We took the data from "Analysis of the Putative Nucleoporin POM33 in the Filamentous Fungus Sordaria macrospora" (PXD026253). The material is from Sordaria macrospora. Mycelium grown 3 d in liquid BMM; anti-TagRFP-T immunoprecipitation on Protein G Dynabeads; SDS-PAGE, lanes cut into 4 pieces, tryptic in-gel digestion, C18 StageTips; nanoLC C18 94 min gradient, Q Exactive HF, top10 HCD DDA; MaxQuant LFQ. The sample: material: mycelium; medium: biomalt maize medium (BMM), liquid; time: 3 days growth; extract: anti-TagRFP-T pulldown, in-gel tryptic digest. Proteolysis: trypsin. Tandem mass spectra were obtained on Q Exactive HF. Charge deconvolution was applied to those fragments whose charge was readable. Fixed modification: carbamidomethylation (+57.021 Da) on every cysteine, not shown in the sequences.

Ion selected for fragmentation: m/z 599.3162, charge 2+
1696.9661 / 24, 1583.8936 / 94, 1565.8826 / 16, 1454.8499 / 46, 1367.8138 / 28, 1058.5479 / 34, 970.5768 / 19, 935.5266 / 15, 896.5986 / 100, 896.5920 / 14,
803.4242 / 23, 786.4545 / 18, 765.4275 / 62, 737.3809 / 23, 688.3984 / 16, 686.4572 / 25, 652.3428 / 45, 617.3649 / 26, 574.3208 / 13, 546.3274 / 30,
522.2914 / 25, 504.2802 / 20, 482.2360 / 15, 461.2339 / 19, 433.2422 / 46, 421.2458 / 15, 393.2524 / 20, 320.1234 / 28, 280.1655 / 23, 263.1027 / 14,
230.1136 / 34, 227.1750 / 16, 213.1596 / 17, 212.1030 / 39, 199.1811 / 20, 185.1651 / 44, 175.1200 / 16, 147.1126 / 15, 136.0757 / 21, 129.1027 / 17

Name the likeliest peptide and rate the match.
FDGILGLGYSR [firm, 99%]

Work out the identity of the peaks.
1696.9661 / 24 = ?, 1583.8936 / 94 = ?, 1565.8826 / 16 = ?, 1454.8499 / 46 = ?, 1367.8138 / 28 = ?, 1058.5479 / 34 = ?, 970.5768 / 19 = ?, 935.5266 / 15 = y(9), 896.5986 / 100 = ?, 896.5920 / 14 = ?,
803.4242 / 23 = ?, 786.4545 / 18 = ?, 765.4275 / 62 = y(7), 737.3809 / 23 = ?, 688.3984 / 16 = ?, 686.4572 / 25 = ?, 652.3428 / 45 = y(6), 617.3649 / 26 = ?, 574.3208 / 13 = ?, 546.3274 / 30 = ?,
522.2914 / 25 = ?, 504.2802 / 20 = ?, 482.2360 / 15 = y(4), 461.2339 / 19 = ?, 433.2422 / 46 = ?, 421.2458 / 15 = ?, 393.2524 / 20 = ?, 320.1234 / 28 = b(3), 280.1655 / 23 = ?, 263.1027 / 14 = b(2),
230.1136 / 34 = ?, 227.1750 / 16 = ?, 213.1596 / 17 = ?, 212.1030 / 39 = ?, 199.1811 / 20 = ?, 185.1651 / 44 = ?, 175.1200 / 16 = y(1), 147.1126 / 15 = ?, 136.0757 / 21 = Y immonium, 129.1027 / 17 = ?

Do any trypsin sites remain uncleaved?
The peptide contains none.